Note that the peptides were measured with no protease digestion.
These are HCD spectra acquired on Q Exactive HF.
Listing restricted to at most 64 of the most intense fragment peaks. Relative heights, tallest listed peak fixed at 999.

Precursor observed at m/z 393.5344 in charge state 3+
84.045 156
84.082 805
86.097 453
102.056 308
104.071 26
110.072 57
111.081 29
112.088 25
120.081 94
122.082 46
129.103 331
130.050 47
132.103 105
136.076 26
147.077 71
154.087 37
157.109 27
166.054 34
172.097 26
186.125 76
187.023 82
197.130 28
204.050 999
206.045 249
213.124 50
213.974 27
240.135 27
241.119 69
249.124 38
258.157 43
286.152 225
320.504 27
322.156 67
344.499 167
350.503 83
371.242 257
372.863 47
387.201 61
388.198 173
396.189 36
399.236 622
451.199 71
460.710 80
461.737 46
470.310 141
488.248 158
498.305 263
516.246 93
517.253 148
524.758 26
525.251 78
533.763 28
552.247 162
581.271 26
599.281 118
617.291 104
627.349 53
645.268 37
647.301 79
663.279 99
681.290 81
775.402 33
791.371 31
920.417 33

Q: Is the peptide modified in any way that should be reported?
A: Yes. Mods: oxidation on M9.

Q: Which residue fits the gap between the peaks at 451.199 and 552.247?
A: The spacing of 101.048 matches threonine (T), whose residue mass is 101.048.

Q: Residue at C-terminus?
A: Methionine, i.e. M.

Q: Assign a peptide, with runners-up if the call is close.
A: REIVETERM[Oxidation], 99%

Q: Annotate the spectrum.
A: 84.045: Imm-E-18, 86.097: Imm-L/I, 102.056: Imm-E, 112.088: Imm-R-17, 166.054: y1, 258.157: a2, 286.152: b2, 322.156: y2, 371.242: a3, 387.201: y3-64, 399.236: b3, 451.199: y3, 470.310: a4, 488.248: y4-64, 498.305: b4, 516.246: internal-ETER, 552.247: y4, 617.291: y5-64, 627.349: b5, 663.279: y5-18, 681.290: y5